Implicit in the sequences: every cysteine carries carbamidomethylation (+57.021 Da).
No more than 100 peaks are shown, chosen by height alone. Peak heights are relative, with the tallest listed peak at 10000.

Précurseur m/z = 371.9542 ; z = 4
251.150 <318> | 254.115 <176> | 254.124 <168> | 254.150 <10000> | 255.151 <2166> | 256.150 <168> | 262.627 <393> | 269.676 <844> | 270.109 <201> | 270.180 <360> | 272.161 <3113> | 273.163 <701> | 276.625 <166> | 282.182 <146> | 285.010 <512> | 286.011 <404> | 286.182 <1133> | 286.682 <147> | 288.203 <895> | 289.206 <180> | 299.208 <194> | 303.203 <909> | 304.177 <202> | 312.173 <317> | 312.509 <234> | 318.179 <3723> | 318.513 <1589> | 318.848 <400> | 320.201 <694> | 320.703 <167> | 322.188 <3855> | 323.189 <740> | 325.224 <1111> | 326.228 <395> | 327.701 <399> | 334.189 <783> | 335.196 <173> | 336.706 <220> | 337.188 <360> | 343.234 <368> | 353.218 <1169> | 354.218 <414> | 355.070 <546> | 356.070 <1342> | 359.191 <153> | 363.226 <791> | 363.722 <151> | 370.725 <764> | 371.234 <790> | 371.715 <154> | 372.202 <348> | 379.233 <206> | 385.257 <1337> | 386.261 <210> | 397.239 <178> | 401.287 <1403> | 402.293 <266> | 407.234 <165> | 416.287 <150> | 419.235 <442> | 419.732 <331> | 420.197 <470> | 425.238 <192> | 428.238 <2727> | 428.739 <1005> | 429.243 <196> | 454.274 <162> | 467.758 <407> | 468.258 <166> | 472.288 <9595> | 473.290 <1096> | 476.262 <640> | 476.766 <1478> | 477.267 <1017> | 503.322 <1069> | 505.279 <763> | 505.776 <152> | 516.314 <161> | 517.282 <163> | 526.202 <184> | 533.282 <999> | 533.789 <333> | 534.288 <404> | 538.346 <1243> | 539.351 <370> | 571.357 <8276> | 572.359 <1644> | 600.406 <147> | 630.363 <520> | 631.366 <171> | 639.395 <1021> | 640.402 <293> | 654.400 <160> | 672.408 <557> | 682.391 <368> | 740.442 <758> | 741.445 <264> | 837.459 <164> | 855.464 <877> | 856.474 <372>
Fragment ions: 288.203 -> y2 +LR; 401.287 -> y3 +L; 538.346 -> y4 +H; 269.676 -> y4²⁺; 639.395 -> y5 +T; 320.201 -> y5²⁺; 740.442 -> y6 +T; 855.464 -> y7 +D; 428.238 -> y7²⁺; 476.766 -> y8²⁺ +P; 318.179 -> y8³⁺; 505.279 -> y9²⁺ +G; 337.188 -> y9³⁺; 322.188 -> b3 +AHL; 419.235 -> b4 +P; 476.262 -> b5 +G; 533.282 -> b6 +G; 837.459 -> y7-H2O; 467.758 -> y8-H2O²⁺; 304.177 -> b3-H2O; 270.109 -> int GPD; 270.180 -> y4²⁺ M+1; 289.206 -> y2 M+1; 318.513 -> y8³⁺ M+1; 318.848 -> y8³⁺ M+2; 320.703 -> y5²⁺ M+1; 323.189 -> b3 M+1; 402.293 -> y3 M+1; 428.739 -> y7²⁺ M+1; 429.243 -> y7²⁺ M+2; 468.258 -> y8-H2O²⁺ M+1; 477.267 -> y8²⁺ M+1; 505.776 -> y9²⁺ M+1; 534.288 -> b6 M+1; 539.351 -> y4 M+1; 640.402 -> y5 M+1; 741.445 -> y6 M+1; 856.474 -> y7 M+1
Interpretation: AHLPGGPDTTHLLR (firm)
PTMs: none
Molecular formula: C65H105N21O19
Monoisotopic mass: 1483.7896 Da
Precursor error: -1.3 ppm
Organism: Myxococcus xanthus
Residues whose order the peaks leave open: A1-L3, L13-R14

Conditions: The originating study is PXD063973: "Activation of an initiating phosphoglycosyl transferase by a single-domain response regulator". This one is from Myxococcus xanthus DK 1622. Experimental condition: strain: DK1622 background; material: cells. Enzyme used for proteolysis: trypsin. Instrument and fragmentation method: Orbitrap Exploris 480, HCD.